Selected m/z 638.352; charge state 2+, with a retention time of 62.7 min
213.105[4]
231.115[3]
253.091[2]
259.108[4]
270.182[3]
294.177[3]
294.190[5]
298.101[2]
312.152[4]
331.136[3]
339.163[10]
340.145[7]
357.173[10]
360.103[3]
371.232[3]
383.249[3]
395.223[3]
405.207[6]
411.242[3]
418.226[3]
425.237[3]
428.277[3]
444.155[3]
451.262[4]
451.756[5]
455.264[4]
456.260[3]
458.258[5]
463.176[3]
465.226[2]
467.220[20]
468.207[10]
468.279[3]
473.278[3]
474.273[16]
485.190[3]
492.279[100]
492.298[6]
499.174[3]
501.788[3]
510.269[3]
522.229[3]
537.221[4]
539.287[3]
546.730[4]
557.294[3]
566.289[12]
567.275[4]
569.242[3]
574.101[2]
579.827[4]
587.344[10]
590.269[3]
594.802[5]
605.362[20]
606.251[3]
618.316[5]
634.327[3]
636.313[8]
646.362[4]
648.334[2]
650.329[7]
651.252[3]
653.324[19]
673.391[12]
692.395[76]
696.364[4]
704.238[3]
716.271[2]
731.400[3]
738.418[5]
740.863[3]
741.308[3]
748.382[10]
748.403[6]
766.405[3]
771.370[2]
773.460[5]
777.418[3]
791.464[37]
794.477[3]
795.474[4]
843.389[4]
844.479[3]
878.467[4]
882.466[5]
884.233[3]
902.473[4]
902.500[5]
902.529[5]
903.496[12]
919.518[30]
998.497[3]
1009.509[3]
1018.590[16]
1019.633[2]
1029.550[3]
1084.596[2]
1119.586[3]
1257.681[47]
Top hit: QEVQVSLPTFK (0.99)
Precursor neutral mass: 1274.689 Da
Order taken from the database: Q1-E2, F10-K11
Interpreted peaks: {"492.28": "y4", "692.40": "y6", "791.46": "y7", "919.52": "y8", "467.22": "b4-H2O", "605.36": "y5", "653.32": "b6-H2O", "1018.59": "y9", "474.27": "y4-H2O", "566.29": "b5-H2O", "357.17": "b3", "468.21": "b4-NH3", "339.16": "b3-H2O", "587.34": "y5-H2O", "340.15": "b3-NH3", "773.46": "y7-H2O", "451.76": "y8-NH3 2+", "902.50": "y8-NH3", "451.26": "y8-H2O 2+", "567.28": "b5-NH3", "395.22": "y3", "766.41": "b7-H2O", "294.18": "y2"}

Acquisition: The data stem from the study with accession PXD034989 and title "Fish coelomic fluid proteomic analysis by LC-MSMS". Proteins were cut into peptides with trypsin. The mass spectrometer was timsTOF Pro.